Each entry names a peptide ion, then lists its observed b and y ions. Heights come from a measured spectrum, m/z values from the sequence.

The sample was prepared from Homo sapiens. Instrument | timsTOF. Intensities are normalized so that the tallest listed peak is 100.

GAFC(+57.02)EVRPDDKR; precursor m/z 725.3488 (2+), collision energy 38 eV
303.214 100 y2
418.241 23 y3
630.321 35 y5
664.276 23 b6
820.377 30 b7
1032.457 13 b9
1147.484 45 b10
1275.579 34 b11

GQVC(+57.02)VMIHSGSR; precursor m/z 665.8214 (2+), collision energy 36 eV
186.087 11 b2
285.156 18 b3
319.172 18 y3
406.204 22 y4
445.186 19 b4
543.263 100 y5
544.255 18 b5
656.347 61 y6
675.295 8 b6
787.388 96 y7
788.379 8 b7
886.456 53 y8
925.438 7 b8
1012.470 6 b9
1046.487 61 y9
1069.492 3 b10
1145.555 25 y10
1156.524 2 b11

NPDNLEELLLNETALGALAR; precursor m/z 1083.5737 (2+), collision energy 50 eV
441.173 59 b4
487.299 39 y5
554.257 60 b5
600.383 100 y6
671.420 60 y7
772.468 21 y8
812.342 47 b7
901.510 52 y9
925.426 80 b8
1015.553 47 y10
1038.510 39 b9
1128.637 34 y11
1151.594 35 b10
1241.721 18 y12
1354.805 46 y13

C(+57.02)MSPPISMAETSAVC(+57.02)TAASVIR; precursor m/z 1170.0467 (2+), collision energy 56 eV
379.110 100 b3
387.271 44 y3
474.303 42 y4
476.163 66 b4
573.216 48 b5
616.378 38 y6
686.300 49 b6
717.425 18 y7
773.332 28 b7
877.456 61 y8
904.373 49 b8
975.410 44 b9
976.524 35 y9
1134.594 58 y11
1235.641 58 y12
1364.684 18 y13
1435.721 51 y14

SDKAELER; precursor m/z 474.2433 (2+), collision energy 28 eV
402.198 36 b4
417.246 7 y3
531.241 49 b5
546.288 100 y4
617.325 40 y5
644.325 20 b6
860.447 26 y7

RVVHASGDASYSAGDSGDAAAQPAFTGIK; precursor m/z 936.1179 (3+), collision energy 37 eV
411.714 63 b8 2+
418.266 68 y4
447.233 55 b9 2+
490.749 65 b10 2+
492.304 19 b4
563.341 41 b5
565.334 38 y5
572.281 41 b11 2+
615.797 69 b12 2+
650.373 71 b6
651.315 52 b13 2+
679.826 57 b14 2+
707.395 50 b7
733.424 41 y7
737.339 100 b15 2+
780.856 26 b16 2+
809.366 50 b17 2+
822.422 39 b8
832.400 45 y18 2+
861.483 8 y8
866.880 77 b18 2+
893.459 14 b9
902.398 64 b19 2+
932.520 41 y9
937.917 62 b20 2+
980.491 8 b10
1003.557 42 y10
1037.465 43 b22 2+
1074.594 17 y11
1195.044 36 b25 2+
1301.623 32 b13
1333.675 51 y14

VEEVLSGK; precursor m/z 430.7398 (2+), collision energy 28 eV
229.118 37 b2
291.166 100 y3
358.161 38 b3
404.250 41 y4
503.319 26 y5
570.313 42 b5
632.361 83 y6
761.404 41 y7

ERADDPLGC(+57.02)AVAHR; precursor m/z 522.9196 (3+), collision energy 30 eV
357.179 100 y6 2+
383.215 37 y3
399.193 26 b7 2+
442.232 34 y8 2+
472.215 49 b4
482.283 49 y4
553.320 41 y5
587.242 52 b5
684.295 45 b6
713.351 27 y6
770.373 23 y7
797.379 65 b7
854.400 5 b8
883.457 39 y8
1085.468 36 b10

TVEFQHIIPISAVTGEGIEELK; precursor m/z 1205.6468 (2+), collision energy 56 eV
260.197 72 y2
330.166 100 b3
477.234 58 b4
605.293 21 b5
688.388 77 y6
742.352 35 b6
855.436 82 b7
968.520 78 b8
975.499 47 y9
1074.568 21 y10
1442.774 35 y14
1536.842 87 b14

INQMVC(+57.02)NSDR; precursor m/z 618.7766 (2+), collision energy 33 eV
290.146 81 y2
356.193 72 b3
377.178 61 y3
487.233 57 b4
491.221 53 y4
651.252 28 y5
750.320 100 y6
860.375 45 b7
881.360 54 y7
947.407 60 b8
1009.419 47 y8
1123.462 35 y9